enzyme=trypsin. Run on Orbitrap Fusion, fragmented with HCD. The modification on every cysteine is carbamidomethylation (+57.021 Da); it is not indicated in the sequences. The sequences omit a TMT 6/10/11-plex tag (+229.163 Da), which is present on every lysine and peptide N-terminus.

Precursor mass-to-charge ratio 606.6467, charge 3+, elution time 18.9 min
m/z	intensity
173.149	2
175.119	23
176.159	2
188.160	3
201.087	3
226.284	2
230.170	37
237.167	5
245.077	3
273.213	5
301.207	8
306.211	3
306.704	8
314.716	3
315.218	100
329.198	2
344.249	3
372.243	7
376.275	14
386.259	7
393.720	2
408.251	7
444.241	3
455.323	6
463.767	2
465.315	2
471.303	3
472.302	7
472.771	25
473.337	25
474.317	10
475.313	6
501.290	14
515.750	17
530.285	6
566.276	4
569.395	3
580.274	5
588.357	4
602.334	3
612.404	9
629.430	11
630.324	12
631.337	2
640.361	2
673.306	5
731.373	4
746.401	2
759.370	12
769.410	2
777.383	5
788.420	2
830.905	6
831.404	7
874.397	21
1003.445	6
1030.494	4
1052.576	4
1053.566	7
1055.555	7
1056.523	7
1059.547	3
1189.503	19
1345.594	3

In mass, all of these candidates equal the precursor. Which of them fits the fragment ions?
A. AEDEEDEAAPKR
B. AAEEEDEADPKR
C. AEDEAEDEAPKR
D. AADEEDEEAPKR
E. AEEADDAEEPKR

Answer: B
The b and y ion matches total 7 for A, 14 for B, 8 for C, 7 for D and 7 for E.

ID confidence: almost certain
Peak annotations:
y1: 175.119
int(AE): 201.087
tag ion: 230.170
int(ED): 245.077
a1: 273.213
b1: 301.207
y3-NH3²⁺: 306.704
y3²⁺: 315.218
a2: 344.249
b2: 372.243
y5²⁺: 408.251
y6-H2O²⁺: 463.767
y6²⁺: 472.771
b3: 501.290
y7²⁺: 530.285
a4: 602.334
y3-NH3: 612.404
y3: 629.430
b4: 630.324
a5: 731.373
b5: 759.370
b6: 874.397
b7: 1003.445
b9: 1189.503